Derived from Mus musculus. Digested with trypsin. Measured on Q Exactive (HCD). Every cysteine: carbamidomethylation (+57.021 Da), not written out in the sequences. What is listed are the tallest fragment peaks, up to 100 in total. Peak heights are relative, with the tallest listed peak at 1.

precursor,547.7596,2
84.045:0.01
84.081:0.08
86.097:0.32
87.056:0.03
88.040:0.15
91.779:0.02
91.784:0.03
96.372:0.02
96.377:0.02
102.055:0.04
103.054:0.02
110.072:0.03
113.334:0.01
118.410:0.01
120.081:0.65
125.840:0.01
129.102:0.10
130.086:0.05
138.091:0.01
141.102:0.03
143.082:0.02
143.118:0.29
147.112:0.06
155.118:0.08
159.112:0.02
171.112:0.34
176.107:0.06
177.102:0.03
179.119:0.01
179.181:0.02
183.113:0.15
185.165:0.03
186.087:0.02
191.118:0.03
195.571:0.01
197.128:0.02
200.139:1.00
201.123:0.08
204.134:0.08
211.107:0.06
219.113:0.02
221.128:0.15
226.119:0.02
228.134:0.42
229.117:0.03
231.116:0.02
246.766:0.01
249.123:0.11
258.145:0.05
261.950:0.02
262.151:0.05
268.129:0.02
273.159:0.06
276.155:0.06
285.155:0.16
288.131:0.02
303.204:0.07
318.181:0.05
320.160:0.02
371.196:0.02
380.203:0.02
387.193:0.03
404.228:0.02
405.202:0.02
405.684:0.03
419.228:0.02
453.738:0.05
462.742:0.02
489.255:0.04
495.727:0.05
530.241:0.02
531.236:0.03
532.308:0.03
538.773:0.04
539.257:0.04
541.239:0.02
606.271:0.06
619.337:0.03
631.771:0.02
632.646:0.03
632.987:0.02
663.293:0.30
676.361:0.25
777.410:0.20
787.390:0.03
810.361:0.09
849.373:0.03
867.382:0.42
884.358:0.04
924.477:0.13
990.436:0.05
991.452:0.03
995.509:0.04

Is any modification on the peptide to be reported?
No modification to report.

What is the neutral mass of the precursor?
Take the m/z, subtract 1.00728, multiply what remains by 2, and you get 1093.505 Da.

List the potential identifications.
1) NLGFGGGSEEK 0.99

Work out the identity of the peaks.
147.112 [y1], 276.155 [y2], 405.202 [y3], 606.271 [y6], 663.293 [y7], 810.361 [y8], 405.684 [y8^2+], 867.382 [y9], 228.134 [b2], 285.155 [b3], 129.102 [y1-H2O], 130.086 [y1-NH3], 258.145 [y2-H2O], 531.236 [y5-H2O], 849.373 [y9-H2O], 211.107 [b2-NH3], 268.129 [b3-NH3], 87.056 [a1], 200.139 [a2], 84.045 [immonium E-H2O], 84.081 [immonium K-NH3], 86.097 [immonium L/I], 102.055 [immonium E], 120.081 [immonium F]
Probable second peptide in the scan: VAFTGSTQVGK (2+), giving 171.112 [b2], 204.134 [y2], 303.204 [y3], 318.181 [b3], 419.228 [b4], 532.308 [y5], 619.337 [y6], 676.361 [y7], 777.410 [y8], 924.477 [y9], 995.509 [y10]